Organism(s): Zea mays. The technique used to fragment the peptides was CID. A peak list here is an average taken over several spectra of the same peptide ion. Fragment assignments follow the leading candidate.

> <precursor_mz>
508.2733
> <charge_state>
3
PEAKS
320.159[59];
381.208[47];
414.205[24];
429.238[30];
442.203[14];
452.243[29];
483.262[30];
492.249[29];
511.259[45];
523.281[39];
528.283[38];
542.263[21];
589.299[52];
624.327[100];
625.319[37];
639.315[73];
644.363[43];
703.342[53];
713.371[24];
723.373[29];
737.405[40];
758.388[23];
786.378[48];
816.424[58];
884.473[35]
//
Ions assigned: 381.208 -> y3, 452.243 -> y4, 523.281 -> y5, 624.327 -> y6, 737.405 -> y7, 884.473 -> y8, 713.371 -> y12++, 511.259 -> b4, 639.315 -> b5, 320.159 -> b5++, 786.378 -> b6, 492.249 -> b8-NH3++, 483.262 -> a4, 758.388 -> a6, 414.205 -> internal-YLH, 542.263 -> internal-YLHQ, 625.319 -> y6 13C
Putative peptide: PYLHQFLTAAYAK, confident
Modified residues: none | Theoretical neutral mass: 1521.7980 Da | Share of listed intensity explained: 69% | Cleavages seen: 8 of 12